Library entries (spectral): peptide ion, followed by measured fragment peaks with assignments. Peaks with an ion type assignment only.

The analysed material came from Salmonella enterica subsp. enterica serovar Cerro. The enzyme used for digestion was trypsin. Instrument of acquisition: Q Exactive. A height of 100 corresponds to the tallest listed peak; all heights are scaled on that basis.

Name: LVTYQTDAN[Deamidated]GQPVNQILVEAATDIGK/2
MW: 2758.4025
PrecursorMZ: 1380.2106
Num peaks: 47
204.13 19 y2
213.16 21 b2
237.12 21 int(TY-CO)
265.12 14 int(TY)
292.13 15 int(YQ)
296.20 21 b3-H2O
301.11 3 int(N[Deamidated]GQ)
311.17 7 int(PVN)
314.21 22 b3
317.22 28 y3
327.13 4 int(QTD-H2O)
345.14 7 int(QTD)
356.19 4 int(NQI)
359.16 4 int(AATD)
393.18 24 int(TYQ)
432.25 21 y4
439.23 22 int(QPVN)
449.27 4 a4
459.26 14 b4-H2O
477.27 5 b4
508.20 4 int(YQTD)
533.30 30 y5
552.31 21 int(PVNQI)
587.32 4 b5-H2O
604.33 34 y6
665.40 19 int(PVNQIL)
675.37 48 y7
706.38 5 b6
786.40 13 y8-H2O
804.41 65 y8
821.40 12 b7
892.44 7 b8
903.48 38 y9
1016.56 52 y10
1129.63 13 y11
1192.55 19 b11
1240.67 5 y12-NH3
1257.70 14 y12
1371.73 22 y13
1550.82 6 y15-NH3
1567.87 100 y15
1678.88 7 y16-NH3
1752.94 20 y17
1867.97 20 y18
1939.02 7 y19
2054.02 7 y20
2155.09 17 y21
Match confidence: near certain